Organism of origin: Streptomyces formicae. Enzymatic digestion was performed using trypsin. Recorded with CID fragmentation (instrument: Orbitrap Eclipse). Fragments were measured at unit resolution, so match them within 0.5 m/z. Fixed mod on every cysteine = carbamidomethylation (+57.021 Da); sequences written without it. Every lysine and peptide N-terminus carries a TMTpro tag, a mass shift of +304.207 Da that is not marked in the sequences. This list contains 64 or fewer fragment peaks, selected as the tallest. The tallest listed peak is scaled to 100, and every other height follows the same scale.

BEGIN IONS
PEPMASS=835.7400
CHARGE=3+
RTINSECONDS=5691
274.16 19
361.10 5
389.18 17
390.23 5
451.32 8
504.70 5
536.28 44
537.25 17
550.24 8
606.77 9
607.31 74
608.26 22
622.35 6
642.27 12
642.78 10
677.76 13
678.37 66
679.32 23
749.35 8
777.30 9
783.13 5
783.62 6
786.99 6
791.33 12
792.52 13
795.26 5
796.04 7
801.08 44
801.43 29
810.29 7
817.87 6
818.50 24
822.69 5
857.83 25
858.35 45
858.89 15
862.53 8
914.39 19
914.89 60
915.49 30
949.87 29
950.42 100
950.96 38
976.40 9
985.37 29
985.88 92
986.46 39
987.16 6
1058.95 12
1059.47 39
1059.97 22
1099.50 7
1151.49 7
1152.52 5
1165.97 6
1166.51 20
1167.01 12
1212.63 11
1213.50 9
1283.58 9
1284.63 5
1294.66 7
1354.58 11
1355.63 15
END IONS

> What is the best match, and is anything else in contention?
TTDPGCYIAACEALAAFDVR (near certain)

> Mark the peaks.
274.16 y2 +VR; 389.18 y3 +D; 536.28 y4 +F; 607.31 y5 +A; 678.37 y6 +A; 791.33 y7 +L; 862.53 y8 +A; 1151.49 y10 +CE; 622.35 b3 +TTD; 1099.50 b7; 550.24 b7++; 1212.63 b8 +I; 606.77 b8++; 1283.58 b9 +A; 642.27 b9++; 1354.58 b10 +A; 677.76 b10++; 858.35 b13++ +CEA; 914.89 b14++ +L; 950.42 b15++ +A; 985.88 b16++ +A; 1059.47 b17++ +F; 1166.51 b19++ +DV; 976.40 b16-H2O++; 390.23 y3 M+1; 537.25 y4 M+1; 608.26 y5 M+1; 679.32 y6 M+1; 1152.52 y10 M+1; 1213.50 b8 M+1; 1284.63 b9 M+1